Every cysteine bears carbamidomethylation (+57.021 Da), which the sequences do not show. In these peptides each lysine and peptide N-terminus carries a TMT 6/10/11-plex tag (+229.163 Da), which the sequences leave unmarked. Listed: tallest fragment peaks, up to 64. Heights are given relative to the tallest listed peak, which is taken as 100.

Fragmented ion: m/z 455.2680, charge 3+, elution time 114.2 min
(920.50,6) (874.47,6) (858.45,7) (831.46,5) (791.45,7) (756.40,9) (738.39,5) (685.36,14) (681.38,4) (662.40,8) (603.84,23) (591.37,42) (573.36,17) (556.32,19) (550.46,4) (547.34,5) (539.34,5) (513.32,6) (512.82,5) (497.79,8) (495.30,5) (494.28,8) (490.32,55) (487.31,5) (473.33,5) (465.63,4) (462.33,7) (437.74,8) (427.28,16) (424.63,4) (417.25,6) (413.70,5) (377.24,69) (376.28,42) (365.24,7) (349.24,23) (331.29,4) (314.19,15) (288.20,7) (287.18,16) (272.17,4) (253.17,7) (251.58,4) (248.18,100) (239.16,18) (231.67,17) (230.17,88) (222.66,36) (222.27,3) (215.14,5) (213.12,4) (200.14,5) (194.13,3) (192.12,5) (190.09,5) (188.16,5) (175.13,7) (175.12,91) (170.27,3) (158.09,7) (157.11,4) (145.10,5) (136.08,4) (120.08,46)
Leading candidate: FITAEELRR [99%]
PTMs: only the fixed ones; Molecular formula: C58[13C]4H103N16[15N]O17; Calculated mass: 1362.7822 Da; Error: -0.1 ppm; Bonds covered: 7 of 8; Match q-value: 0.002; Protein match: Alpha-actinin-4 (ACTN4, O43707); Species: Homo sapiens; Neutral mass: 1362.782 Da
Labelled peaks: immonium F (120.08) | y1-H2O (157.11) | y1-NH3 (158.09) | y1 (175.12) | int. IT (215.14) | y3++ (222.66) | whole tag (230.17) | y4++ (287.18) | y2-NH3 (314.19) | a1 (349.24) | b1 (377.24) | y3-NH3 (427.28) | y7++ (437.74) | a2 (462.33) | b2 (490.32) | y8++ (494.28) | y4-NH3 (556.32) | b3 (591.37) | b4 (662.40) | y5-NH3 (685.36) | y6-NH3 (756.40) | b5 (791.45) | y7 (874.47) | b6 (920.50)

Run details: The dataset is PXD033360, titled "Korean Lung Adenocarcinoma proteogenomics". Sample from Homo sapiens. Sample details: material: lung tissue; clinical group: never-smoker lung adenocarcinoma without EGFR or ALK alteration; extract: tryptic peptides, high-pH reversed-phase fraction, global proteome; fraction: 6. The protease used was trypsin. Fragmentation by HCD; spectra measured on Q Exactive.